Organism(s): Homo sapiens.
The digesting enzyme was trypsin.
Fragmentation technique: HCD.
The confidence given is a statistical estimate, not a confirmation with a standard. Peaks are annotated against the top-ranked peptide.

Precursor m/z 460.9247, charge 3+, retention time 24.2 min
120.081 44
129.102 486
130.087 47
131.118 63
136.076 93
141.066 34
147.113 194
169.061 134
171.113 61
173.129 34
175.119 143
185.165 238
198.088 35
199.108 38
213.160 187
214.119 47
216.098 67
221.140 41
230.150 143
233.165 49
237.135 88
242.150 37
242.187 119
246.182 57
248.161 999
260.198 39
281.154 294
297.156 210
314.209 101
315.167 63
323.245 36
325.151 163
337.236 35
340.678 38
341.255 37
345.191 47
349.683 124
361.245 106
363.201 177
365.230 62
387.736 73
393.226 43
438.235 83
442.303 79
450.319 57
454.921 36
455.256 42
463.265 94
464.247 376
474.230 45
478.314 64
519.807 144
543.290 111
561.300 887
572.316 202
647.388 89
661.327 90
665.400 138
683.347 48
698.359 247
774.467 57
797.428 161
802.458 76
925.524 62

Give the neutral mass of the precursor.
Take the m/z, subtract 1.00728, multiply what remains by 3, and you get 1379.752 Da.

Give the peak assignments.
y_1+ = 175.12 | y_3+ = 363.20 | y_4+ = 464.25 | y_5+ = 561.30 | y_5++ = 281.15 | y_6+ = 698.36 | y_6++ = 349.68 | y_7+ = 797.43 | y_8+ = 925.52 | y_8++ = 463.27 | y_9++ = 519.81 | y_3-H2O+ = 345.19 | y_5-H2O+ = 543.29 | y_6-H2O++ = 340.68 | b_2-H2O+ = 169.06 | b_4-H2O+ = 325.15 | b_5-H2O+ = 438.24 | b_7-H2O+ = 665.40 | b_8-H2O+ = 802.46 | a_3+ = 216.10 | prec-H2O+++ = 454.92 | internal-PT-CO = 171.11 | internal-VL-CO = 185.17 | internal-PT = 199.11 | internal-VL = 213.16 | internal-GGV = 214.12 | internal-VH = 237.14 | internal-LK = 242.19 | internal-VLK = 341.26 | internal-KVH = 365.23 | internal-LKVH = 478.31 | prec-H2O+++ isotope = 455.26

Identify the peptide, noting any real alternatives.
EGGVLKVHPTSTR (0.99)